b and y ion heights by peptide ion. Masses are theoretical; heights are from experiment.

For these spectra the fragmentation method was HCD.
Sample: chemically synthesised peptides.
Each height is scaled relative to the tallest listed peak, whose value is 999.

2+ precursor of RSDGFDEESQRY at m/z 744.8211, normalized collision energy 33
182.081 <82> = y1
244.140 <38> = b2
338.182 <50> = y2
359.167 <999> = b3
416.189 <45> = b4
466.241 <45> = y3
553.273 <325> = y4
563.257 <122> = b5
654.284 <407> = b11(2+)
678.284 <908> = b6
682.315 <207> = y5
807.327 <317> = b7
811.358 <769> = y6
926.385 <115> = y7
936.369 <423> = b8
1023.401 <133> = b9
1073.453 <35> = y8
1130.475 <574> = y9
1151.460 <112> = b10
1245.502 <77> = y10
1332.534 <67> = y11

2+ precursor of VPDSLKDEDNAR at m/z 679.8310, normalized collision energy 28
175.119 <23> = y1
197.128 <41> = b2
246.156 <5> = y2
312.155 <31> = b3
360.199 <118> = y3
399.187 <41> = b4
424.199 <17> = y7(2+)
475.226 <30> = y4
480.741 <7> = y8(2+)
512.271 <45> = b5
524.257 <126> = y9(2+)
581.770 <136> = y10(2+)
604.269 <74> = y5
630.297 <999> = y11(2+)
640.366 <52> = b6
719.295 <165> = y6
755.393 <34> = b7
847.390 <153> = y7
884.436 <13> = b8
960.474 <45> = y8
999.463 <56> = b9
1047.506 <52> = y9
1113.506 <6> = b10
1162.533 <86> = y10
1184.543 <8> = b11
1259.586 <19> = y11

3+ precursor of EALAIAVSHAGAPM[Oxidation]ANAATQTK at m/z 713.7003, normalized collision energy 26
147.113 <13> = y1
201.087 <213> = b2
248.160 <33> = y2
314.171 <173> = b3
367.196 <216> = y7(2+)
376.219 <13> = y3
385.208 <189> = b4
477.267 <62> = y4
498.292 <57> = b5
524.758 <791> = y10(2+)
548.304 <73> = y5
560.277 <47> = y11(2+)
569.329 <42> = b6
619.341 <55> = y6
624.306 <13> = y13(2+)
692.836 <116> = y14(2+)
733.384 <91> = y7
736.352 <219> = y15(2+)
785.886 <279> = y16(2+)
796.398 <14> = b17(2+)
804.421 <128> = y8
821.404 <999> = y17(2+)
877.946 <678> = y18(2+)
892.489 <11> = b9
913.465 <562> = y19(2+)
951.456 <65> = y9
970.007 <167> = y20(2+)
1020.547 <41> = b11
1048.509 <206> = y10
1091.584 <270> = b12
1119.546 <12> = y11
1176.568 <84> = y12
1247.605 <57> = y13